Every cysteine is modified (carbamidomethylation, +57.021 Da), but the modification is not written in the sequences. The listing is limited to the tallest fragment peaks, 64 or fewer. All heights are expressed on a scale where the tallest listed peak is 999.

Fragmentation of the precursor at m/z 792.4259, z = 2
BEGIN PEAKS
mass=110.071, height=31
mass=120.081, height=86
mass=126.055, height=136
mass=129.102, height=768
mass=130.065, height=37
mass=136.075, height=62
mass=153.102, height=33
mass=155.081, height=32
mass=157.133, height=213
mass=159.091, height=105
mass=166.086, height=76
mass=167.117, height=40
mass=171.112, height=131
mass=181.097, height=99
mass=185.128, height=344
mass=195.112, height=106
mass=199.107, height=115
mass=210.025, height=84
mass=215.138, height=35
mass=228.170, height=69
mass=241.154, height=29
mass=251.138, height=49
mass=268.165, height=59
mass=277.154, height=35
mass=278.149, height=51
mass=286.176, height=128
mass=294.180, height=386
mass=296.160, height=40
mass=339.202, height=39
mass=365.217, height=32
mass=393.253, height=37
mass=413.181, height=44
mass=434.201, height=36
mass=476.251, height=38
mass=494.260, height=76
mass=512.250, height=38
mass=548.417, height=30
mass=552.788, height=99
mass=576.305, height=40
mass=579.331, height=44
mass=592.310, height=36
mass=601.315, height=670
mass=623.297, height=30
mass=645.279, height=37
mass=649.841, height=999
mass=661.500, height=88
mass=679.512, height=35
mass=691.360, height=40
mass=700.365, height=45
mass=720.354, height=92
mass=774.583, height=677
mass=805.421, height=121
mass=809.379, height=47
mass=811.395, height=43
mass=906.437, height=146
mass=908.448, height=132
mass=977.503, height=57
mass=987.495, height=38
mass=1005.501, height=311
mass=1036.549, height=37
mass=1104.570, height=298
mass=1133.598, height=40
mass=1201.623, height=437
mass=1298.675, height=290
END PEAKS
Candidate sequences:
- ALTPPPTTPEWVKF (prob. 99%)
PTMs: none
Elemental formula: C77H114N16O20
Precursor error: -1.4 ppm
Measured neutral mass: 1582.837 Da
Cleavage: one end was not made by the enzyme
Explained peaks: 120.081 immonium F | 157.133 a(2) | 159.091 immonium W | 166.086 y(1) | 167.117 b(2)-H2O | 171.112 int. TP-CO | 181.097 int. TP-H2O | 185.128 b(2) | 195.112 int. PP | 199.107 int. TP | 215.138 int. LT | 228.170 int. VK | 268.165 b(3)-H2O | 277.154 y(2)-NH3 | 278.149 int. TPP-H2O | 286.176 b(3) | 294.180 y(2) | 296.160 int. TPP | 365.217 b(4)-H2O | 393.253 y(3) | 413.181 int. PEW | 494.260 int. PPPTT | 512.250 int. PEWV | 552.788 y(9)^2+ | 579.331 y(4) | 592.310 y(10)-H2O^2+ | 601.315 y(10)^2+ | 649.841 y(11)^2+ | 691.360 y(12)-H2O^2+ | 700.365 y(12)^2+ | 805.421 y(6) | 1104.570 y(9) | 1201.623 y(10) | 1298.675 y(11)

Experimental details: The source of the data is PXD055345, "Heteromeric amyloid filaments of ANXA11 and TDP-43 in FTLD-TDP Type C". In terms of species, the sample is from Homo sapiens. The sample: material: prefrontal cortex, sarkosyl-insoluble filament extract; clinical group: FTLD-TDP type C; extract: sarkosyl-insoluble, chymotrypsin digest; fraction: 2. Digestion protease: chymotrypsin. Instrument: Q Exactive Plus, HCD.